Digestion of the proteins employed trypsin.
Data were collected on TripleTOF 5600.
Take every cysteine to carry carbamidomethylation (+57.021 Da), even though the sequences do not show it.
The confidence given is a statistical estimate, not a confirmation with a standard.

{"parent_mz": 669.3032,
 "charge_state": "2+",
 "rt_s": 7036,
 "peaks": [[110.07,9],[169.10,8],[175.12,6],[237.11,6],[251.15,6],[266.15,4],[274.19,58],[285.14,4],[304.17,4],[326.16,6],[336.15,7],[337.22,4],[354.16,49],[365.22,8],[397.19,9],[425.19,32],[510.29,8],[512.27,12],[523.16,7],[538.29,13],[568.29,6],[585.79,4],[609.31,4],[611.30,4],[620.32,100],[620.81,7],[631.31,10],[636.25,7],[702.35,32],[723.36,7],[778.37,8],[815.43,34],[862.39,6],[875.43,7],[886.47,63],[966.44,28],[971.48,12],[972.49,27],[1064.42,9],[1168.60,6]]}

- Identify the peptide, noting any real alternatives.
  1. S[+79.9663]FHALANQDVR, 99%

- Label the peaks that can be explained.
  110.07 = imm. H, 175.12 = y1, 274.19 = y2, 354.16 = b6++, 425.19 = b4-H3PO4, 512.27 = y9++, 523.16 = b4, 538.29 = b5-H3PO4, 585.79 = y10++, 609.31 = b6-H3PO4, 620.32 = parent-H3PO4++, 631.31 = y5, 636.25 = b5, 702.35 = y6, 723.36 = b7-H3PO4, 815.43 = y7, 886.47 = y8, 966.44 = b9-H3PO4, 1064.42 = b9

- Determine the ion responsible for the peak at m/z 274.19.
  m/z 274.19 is y2: the last 2 residues (VR), charge 1+.

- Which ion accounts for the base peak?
  m/z 620.32 corresponds to parent-H3PO4++, i.e. the whole peptide after loss of phosphoric acid.

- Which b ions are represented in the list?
  b4, b5, b6 and b9.